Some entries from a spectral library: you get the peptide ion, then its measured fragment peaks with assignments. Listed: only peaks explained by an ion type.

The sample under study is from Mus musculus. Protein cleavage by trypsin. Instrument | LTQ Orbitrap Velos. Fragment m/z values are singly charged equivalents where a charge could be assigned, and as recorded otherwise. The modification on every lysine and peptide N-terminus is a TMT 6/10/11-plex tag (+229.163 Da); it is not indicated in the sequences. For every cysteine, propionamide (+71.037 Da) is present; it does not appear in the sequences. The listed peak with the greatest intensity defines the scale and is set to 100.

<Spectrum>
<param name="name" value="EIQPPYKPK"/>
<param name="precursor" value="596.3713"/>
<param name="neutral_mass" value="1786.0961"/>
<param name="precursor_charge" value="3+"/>
<ms2>
<Peak mz="230.170" intensity="7" label="whole tag"/>
<Peak mz="359.213" intensity="4" label="b(1)"/>
<Peak mz="376.277" intensity="1" label="y(1)"/>
<Peak mz="472.295" intensity="3" label="b(2)"/>
<Peak mz="473.329" intensity="7" label="y(2)"/>
<Peak mz="545.854" intensity="1" label="y(5)^2"/>
<Peak mz="590.702" intensity="2" label="precursor-NH3^3"/>
<Peak mz="600.354" intensity="9" label="b(3)"/>
<Peak mz="1187.755" intensity="10" label="y(6)"/>
<Peak mz="1298.775" intensity="1" label="y(7)-NH3"/>
<Peak mz="1314.780" intensity="5" label="b(7)"/>
<Peak mz="1787.104" intensity="100" label="precursor"/>
</ms2>
</Spectrum>
Probability correct: 0.99

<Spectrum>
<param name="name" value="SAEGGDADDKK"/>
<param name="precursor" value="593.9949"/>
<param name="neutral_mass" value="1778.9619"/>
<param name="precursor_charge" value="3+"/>
<ms2>
<Peak mz="230.170" intensity="5" label="whole tag"/>
<Peak mz="317.202" intensity="1" label="b(1)"/>
<Peak mz="632.352" intensity="1" label="y(8)^2"/>
<Peak mz="733.535" intensity="4" label="y(2)"/>
<Peak mz="746.356" intensity="5" label="b(6)"/>
<Peak mz="848.560" intensity="5" label="y(3)"/>
<Peak mz="932.412" intensity="3" label="b(8)"/>
<Peak mz="1034.627" intensity="5" label="y(5)"/>
<Peak mz="1047.449" intensity="4" label="b(9)"/>
<Peak mz="1463.780" intensity="1" label="y(10)"/>
<Peak mz="1779.971" intensity="100" label="precursor"/>
</ms2>
</Spectrum>
Probability correct: 0.99

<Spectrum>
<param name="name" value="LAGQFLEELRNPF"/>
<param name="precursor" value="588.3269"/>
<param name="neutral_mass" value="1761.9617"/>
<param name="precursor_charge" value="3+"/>
<ms2>
<Peak mz="101.071" intensity="2" label="Imm-Q"/>
<Peak mz="102.055" intensity="7" label="Imm-E"/>
<Peak mz="120.081" intensity="77" label="Imm-F"/>
<Peak mz="186.088" intensity="1" label="GQ internal"/>
<Peak mz="215.139" intensity="3" label="LE-CO internal"/>
<Peak mz="230.170" intensity="3" label="whole tag"/>
<Peak mz="233.165" intensity="4" label="FL-CO internal"/>
<Peak mz="243.134" intensity="4" label="LE internal"/>
<Peak mz="259.092" intensity="3" label="EE internal"/>
<Peak mz="261.159" intensity="1" label="FL internal"/>
<Peak mz="263.139" intensity="20" label="y(2)"/>
<Peak mz="315.259" intensity="2" label="a(1)"/>
<Peak mz="343.254" intensity="7" label="b(1)"/>
<Peak mz="377.182" intensity="3" label="y(3)"/>
<Peak mz="384.235" intensity="2" label="LRN internal"/>
<Peak mz="399.236" intensity="2" label="ELR internal"/>
<Peak mz="414.291" intensity="9" label="b(2)"/>
<Peak mz="471.313" intensity="17" label="b(3)"/>
<Peak mz="513.282" intensity="2" label="ELRN internal"/>
<Peak mz="516.254" intensity="1" label="y(4)-NH3"/>
<Peak mz="528.277" intensity="3" label="EELR internal"/>
<Peak mz="533.283" intensity="11" label="y(4)"/>
<Peak mz="571.376" intensity="11" label="a(4)"/>
<Peak mz="599.371" intensity="100" label="b(4)"/>
<Peak mz="646.367" intensity="25" label="y(5)"/>
<Peak mz="718.445" intensity="13" label="a(5)"/>
<Peak mz="729.415" intensity="5" label="b(5)-NH3"/>
<Peak mz="746.440" intensity="72" label="b(5)"/>
<Peak mz="775.410" intensity="33" label="y(6)"/>
<Peak mz="831.529" intensity="1" label="a(6)"/>
<Peak mz="859.528" intensity="8" label="b(6)"/>
<Peak mz="886.439" intensity="12" label="y(7)-H2O"/>
<Peak mz="904.453" intensity="66" label="y(7)"/>
<Peak mz="988.565" intensity="4" label="b(7)"/>
<Peak mz="1017.535" intensity="19" label="y(8)"/>
<Peak mz="1117.615" intensity="3" label="b(8)"/>
<Peak mz="1164.603" intensity="5" label="y(9)"/>
<Peak mz="1230.696" intensity="1" label="b(9)"/>
<Peak mz="1358.806" intensity="1" label="a(10)"/>
<Peak mz="1386.795" intensity="11" label="b(10)"/>
<Peak mz="1472.844" intensity="8" label="a(11)"/>
<Peak mz="1500.838" intensity="18" label="b(11)"/>
</ms2>
</Spectrum>
Probability correct: 0.99

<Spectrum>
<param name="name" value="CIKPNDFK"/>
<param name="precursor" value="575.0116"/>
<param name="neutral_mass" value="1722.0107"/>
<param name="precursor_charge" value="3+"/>
<ms2>
<Peak mz="230.171" intensity="8" label="whole tag"/>
<Peak mz="376.280" intensity="2" label="y(1)"/>
<Peak mz="404.216" intensity="3" label="b(1)"/>
<Peak mz="523.349" intensity="7" label="y(2)"/>
<Peak mz="849.471" intensity="6" label="y(5)"/>
<Peak mz="874.561" intensity="3" label="b(3)"/>
<Peak mz="1200.687" intensity="8" label="b(6)"/>
<Peak mz="1206.730" intensity="2" label="y(6)"/>
<Peak mz="1319.818" intensity="2" label="y(7)"/>
<Peak mz="1723.023" intensity="100" label="precursor"/>
</ms2>
</Spectrum>
Probability correct: 0.99